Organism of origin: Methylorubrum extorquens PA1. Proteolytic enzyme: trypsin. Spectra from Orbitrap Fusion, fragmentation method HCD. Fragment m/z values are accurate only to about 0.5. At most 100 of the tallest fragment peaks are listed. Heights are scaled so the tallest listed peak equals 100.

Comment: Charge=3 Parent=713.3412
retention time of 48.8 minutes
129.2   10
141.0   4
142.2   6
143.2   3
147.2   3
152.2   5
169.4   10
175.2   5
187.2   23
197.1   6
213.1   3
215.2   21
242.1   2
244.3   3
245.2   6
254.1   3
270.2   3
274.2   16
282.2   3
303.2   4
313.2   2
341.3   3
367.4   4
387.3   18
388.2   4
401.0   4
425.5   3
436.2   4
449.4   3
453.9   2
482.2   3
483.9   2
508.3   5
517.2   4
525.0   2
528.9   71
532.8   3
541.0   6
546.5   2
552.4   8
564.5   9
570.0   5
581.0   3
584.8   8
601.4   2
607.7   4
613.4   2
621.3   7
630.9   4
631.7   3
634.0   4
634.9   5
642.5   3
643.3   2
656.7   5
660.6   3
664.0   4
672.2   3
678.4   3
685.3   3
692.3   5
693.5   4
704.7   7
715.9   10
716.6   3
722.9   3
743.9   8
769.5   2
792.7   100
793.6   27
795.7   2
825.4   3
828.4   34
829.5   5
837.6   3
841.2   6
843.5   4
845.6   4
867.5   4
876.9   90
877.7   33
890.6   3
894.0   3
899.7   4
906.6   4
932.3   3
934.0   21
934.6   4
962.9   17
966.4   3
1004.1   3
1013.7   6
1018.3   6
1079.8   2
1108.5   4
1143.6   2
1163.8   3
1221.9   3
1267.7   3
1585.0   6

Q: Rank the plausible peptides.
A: ITGDPAPGYTSGDTIKEMER (0.99)

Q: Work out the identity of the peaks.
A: 175.2 = y(1) | 187.2 = a(2) | 215.2 = b(2) | 244.3 = a(3) | 387.3 = b(4) | 388.2 = b(4) M+1 | 528.9 = y(14)^3+ | 552.4 = y(15)^3+ | 564.5 = y(4) | 634.0 = y(11)^2+ | 692.3 = y(5) | 743.9 = y(13)^2+ | 792.7 = y(14)^2+ | 828.4 = y(15)^2+ | 876.9 = y(16)^2+ | 906.6 = y(7) | 934.0 = y(17)^2+ | 962.9 = y(18)^2+

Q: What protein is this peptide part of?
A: Efflux pump membrane transporter (KEC54_18315, A0AAX3WC17), residues 822 to 841 (other genes whose proteins hold it: 1).

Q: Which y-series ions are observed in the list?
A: y1, y4, y5, y7, y11, y13, y14, y15, y16, y17 and y18.

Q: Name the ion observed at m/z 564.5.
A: m/z 564.5 is due to y(4), that is, the last 4 residues (EMER), charge 1+.

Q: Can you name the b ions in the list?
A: b2 and b4.